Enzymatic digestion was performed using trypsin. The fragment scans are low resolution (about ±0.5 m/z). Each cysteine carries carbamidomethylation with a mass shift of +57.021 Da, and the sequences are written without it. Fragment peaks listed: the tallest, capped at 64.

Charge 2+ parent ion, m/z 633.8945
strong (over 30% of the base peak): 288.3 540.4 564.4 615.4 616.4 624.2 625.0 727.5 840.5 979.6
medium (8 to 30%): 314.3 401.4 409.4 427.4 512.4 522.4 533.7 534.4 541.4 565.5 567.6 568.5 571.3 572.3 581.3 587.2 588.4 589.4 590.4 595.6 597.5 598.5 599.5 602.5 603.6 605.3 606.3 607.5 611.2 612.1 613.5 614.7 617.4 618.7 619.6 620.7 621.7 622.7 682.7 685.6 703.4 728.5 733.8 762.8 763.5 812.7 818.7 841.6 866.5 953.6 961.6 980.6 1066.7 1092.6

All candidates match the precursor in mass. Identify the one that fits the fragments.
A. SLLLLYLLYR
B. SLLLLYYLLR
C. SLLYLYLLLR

Final answer: B, SLLLLYYLLR. Totals of matched b and y ions: 12 for A, 16 for B and 10 for C.

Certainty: firm
Assignments: y2 288.3, b3 314.3, y3 401.4, b4 427.4, b5-H2O 522.4, b5 540.4, b5 M+1 541.4, y4 564.4, y4 M+1 565.5, precursor-H2O++ 625.0, b6 703.4, y5 727.5, y5 M+1 728.5, y6 840.5, y6 M+1 841.6, b7 866.5, y7 953.6, b8-H2O 961.6, b8 979.6, b8 M+1 980.6, y8 1066.7, b9 1092.6